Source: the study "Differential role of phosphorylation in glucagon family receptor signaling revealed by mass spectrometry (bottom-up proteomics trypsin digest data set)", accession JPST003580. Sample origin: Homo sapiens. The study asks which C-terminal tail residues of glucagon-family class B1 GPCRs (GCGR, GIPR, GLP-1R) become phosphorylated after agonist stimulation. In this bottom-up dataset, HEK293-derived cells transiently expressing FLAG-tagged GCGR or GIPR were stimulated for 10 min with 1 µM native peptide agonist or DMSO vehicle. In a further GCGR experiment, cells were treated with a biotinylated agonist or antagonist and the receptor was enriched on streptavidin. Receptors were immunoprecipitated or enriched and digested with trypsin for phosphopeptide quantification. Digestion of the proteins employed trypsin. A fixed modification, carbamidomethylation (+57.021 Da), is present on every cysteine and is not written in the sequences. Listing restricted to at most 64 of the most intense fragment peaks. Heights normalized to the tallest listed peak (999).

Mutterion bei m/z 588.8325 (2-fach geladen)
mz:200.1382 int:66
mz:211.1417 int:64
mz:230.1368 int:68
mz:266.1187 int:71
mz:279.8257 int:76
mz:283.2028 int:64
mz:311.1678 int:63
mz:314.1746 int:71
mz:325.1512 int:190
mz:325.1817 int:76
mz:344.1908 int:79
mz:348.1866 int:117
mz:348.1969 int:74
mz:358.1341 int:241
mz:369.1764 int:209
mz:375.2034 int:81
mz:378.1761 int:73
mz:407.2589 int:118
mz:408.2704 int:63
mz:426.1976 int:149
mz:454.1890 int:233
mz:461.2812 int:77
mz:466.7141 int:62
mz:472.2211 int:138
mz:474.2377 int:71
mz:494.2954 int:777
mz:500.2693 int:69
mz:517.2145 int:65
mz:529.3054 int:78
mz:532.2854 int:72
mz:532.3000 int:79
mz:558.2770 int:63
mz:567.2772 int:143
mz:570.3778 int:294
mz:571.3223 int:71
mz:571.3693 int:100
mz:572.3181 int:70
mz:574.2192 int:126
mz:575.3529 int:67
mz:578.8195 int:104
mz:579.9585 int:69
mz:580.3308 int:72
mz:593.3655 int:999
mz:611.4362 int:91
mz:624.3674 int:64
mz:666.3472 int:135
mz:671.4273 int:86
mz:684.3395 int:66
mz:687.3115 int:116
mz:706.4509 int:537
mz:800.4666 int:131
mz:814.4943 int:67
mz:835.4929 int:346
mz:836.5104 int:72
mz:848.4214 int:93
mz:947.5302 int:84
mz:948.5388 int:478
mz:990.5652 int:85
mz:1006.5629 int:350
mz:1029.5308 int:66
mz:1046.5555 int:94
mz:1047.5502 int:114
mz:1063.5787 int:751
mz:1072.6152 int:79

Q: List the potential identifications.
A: LGGNEIVSFLK (confidence 0.99)

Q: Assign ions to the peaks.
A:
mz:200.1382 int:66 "a(3)"
mz:211.1417 int:64 "?"
mz:230.1368 int:68 "?"
mz:266.1187 int:71 "?"
mz:279.8257 int:76 "?"
mz:283.2028 int:64 "?"
mz:311.1678 int:63 "?"
mz:314.1746 int:71 "?"
mz:325.1512 int:190 "b(4)-NH3"
mz:325.1817 int:76 "?"
mz:344.1908 int:79 "?"
mz:348.1866 int:117 "?"
mz:348.1969 int:74 "?"
mz:358.1341 int:241 "int. GGNE"
mz:369.1764 int:209 "?"
mz:375.2034 int:81 "?"
mz:378.1761 int:73 "?"
mz:407.2589 int:118 "y(3)"
mz:408.2704 int:63 "?"
mz:426.1976 int:149 "?"
mz:454.1890 int:233 "b(5)-NH3"
mz:461.2812 int:77 "?"
mz:466.7141 int:62 "?"
mz:472.2211 int:138 "?"
mz:474.2377 int:71 "?"
mz:494.2954 int:777 "y(4)"
mz:500.2693 int:69 "?"
mz:517.2145 int:65 "?"
mz:529.3054 int:78 "?"
mz:532.2854 int:72 "?"
mz:532.3000 int:79 "y(10)++"
mz:558.2770 int:63 "?"
mz:567.2772 int:143 "b(6)-NH3"
mz:570.3778 int:294 "?"
mz:571.3223 int:71 "?"
mz:571.3693 int:100 "?"
mz:572.3181 int:70 "?"
mz:574.2192 int:126 "?"
mz:575.3529 int:67 "y(5)-H2O"
mz:578.8195 int:104 "?"
mz:579.9585 int:69 "?"
mz:580.3308 int:72 "precursor-NH3++"
mz:593.3655 int:999 "y(5)"
mz:611.4362 int:91 "?"
mz:624.3674 int:64 "?"
mz:666.3472 int:135 "b(7)-NH3"
mz:671.4273 int:86 "?"
mz:684.3395 int:66 "?"
mz:687.3115 int:116 "?"
mz:706.4509 int:537 "y(6)"
mz:800.4666 int:131 "?"
mz:814.4943 int:67 "?"
mz:835.4929 int:346 "y(7)"
mz:836.5104 int:72 "?"
mz:848.4214 int:93 "?"
mz:947.5302 int:84 "?"
mz:948.5388 int:478 "?"
mz:990.5652 int:85 "?"
mz:1006.5629 int:350 "y(9)"
mz:1029.5308 int:66 "?"
mz:1046.5555 int:94 "y(10)-NH3"
mz:1047.5502 int:114 "y(10)-NH3 iso1"
mz:1063.5787 int:751 "y(10)"
mz:1072.6152 int:79 "?"

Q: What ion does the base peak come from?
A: It is y(5) at m/z 593.3655: the last 5 residues (VSFLK), charge 1+.

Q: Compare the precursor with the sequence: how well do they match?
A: Compared with the calculated m/z (588.8348), the error amounts to -3.9 ppm.

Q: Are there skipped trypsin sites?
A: No missed cleavages.